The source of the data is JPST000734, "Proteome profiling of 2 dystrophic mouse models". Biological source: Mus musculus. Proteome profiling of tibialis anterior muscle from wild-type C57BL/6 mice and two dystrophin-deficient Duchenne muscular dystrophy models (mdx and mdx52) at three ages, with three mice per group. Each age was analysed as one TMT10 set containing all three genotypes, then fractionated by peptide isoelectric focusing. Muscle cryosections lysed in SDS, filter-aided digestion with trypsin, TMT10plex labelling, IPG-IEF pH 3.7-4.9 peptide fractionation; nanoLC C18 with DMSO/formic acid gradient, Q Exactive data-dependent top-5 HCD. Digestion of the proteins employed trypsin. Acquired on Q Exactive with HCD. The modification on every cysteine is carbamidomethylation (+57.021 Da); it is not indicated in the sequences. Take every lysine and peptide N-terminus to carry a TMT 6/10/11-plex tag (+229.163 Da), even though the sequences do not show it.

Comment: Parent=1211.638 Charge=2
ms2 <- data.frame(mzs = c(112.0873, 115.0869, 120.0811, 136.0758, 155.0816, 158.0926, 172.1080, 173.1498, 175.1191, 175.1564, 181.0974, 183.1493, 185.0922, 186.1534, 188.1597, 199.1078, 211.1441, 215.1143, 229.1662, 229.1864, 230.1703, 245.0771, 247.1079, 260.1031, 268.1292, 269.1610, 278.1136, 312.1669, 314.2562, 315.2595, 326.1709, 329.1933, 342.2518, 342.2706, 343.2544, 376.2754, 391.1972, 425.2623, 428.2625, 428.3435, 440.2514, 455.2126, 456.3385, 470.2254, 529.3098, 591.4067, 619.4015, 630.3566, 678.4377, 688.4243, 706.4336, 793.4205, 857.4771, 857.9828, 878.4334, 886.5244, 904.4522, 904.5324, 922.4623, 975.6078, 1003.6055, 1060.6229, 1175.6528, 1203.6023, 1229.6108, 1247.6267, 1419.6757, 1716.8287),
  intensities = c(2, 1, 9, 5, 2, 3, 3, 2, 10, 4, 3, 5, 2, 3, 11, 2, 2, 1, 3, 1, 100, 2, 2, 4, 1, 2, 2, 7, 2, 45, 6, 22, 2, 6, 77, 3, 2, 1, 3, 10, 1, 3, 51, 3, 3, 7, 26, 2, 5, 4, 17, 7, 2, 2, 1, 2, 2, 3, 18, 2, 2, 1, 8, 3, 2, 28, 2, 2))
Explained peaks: y1 at 175.1191; y3 at 329.1933; y4 at 428.2625; y5 at 529.3098; y6 at 630.3566; y7 at 793.4205; y8 at 922.4623; y11 at 1247.6267; y13 at 1419.6757; b1 at 343.2544; b2 at 456.3385; b3 at 619.4015; b4 at 706.4336; b6 at 904.5324; b7 at 1003.6055; b8 at 1060.6229; b9 at 1175.6528; y1-17 at 158.0926; y2-17 at 215.1143; y3-17 at 312.1669; y8-18 at 904.4522; y11-18 at 1229.6108; b4-18 at 688.4243; b6-18 at 886.5244; a1 at 315.2595; a2 at 428.3435; a3 at 591.4067; a4 at 678.4377; a7 at 975.6078; internal-PG at 155.0816; internal-PT-18 at 181.0974; internal-PI-28 at 183.1493; internal-SP at 185.0922; internal-PT at 199.1078; internal-PI at 211.1441; internal-DE at 245.0771; internal-DPI at 326.1709; internal-PIDE at 455.2126; internal-PTVGD at 470.2254; imm. R-17 at 112.0873; imm. Y at 136.0758; intact tag at 230.1703
Match: IIYSPTVGDPIDEYTTVPGR (near certain, 99%)
Mods: only the fixed ones
Chemical formula: C107[13C]4H173N24[15N]O35
Theoretical neutral mass: 2421.2630 Da
Bond coverage: 15 of 19
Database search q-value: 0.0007